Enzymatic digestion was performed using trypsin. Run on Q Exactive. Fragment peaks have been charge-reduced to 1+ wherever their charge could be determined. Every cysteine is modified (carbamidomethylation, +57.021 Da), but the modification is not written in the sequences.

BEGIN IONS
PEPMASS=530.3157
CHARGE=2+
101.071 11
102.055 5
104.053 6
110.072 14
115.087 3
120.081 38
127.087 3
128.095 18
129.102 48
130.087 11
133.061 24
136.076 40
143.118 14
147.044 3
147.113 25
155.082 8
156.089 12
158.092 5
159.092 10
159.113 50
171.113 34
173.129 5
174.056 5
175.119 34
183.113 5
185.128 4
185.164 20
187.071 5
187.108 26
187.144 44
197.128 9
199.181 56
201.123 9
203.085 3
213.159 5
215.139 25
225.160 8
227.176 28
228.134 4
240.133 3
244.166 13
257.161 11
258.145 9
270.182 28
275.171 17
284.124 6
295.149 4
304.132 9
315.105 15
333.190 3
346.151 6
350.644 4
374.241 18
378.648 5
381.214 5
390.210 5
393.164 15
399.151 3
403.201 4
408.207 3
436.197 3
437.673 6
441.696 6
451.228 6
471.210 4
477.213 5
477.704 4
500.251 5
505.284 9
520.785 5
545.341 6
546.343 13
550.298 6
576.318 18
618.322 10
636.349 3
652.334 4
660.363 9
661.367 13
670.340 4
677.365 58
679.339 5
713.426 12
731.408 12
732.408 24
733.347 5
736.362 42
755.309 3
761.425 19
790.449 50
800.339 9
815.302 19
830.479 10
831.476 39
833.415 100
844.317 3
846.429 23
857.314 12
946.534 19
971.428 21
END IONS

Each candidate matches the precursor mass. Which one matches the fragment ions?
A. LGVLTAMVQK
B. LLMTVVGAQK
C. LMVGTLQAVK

Choice A, LGVLTAMVQK. Count of matched b and y ions: 10 for A, 4 for B and 2 for C.

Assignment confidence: 99%
Ions assigned: {"imm(Q)": 101.071, "imm(M)": 104.053, "y1-H2O": 129.102, "y1-NH3": 130.087, "a2": 143.118, "y1": 147.113, "b2": 171.113, "y2-H2O": 257.161, "y2-NH3": 258.145, "b3": 270.182, "y2": 275.171, "int. TAM": 304.132, "y3": 374.241, "int. TAMV": 403.201, "y4": 505.284, "y5": 576.318, "y6": 677.365, "y7": 790.449, "y9": 946.534}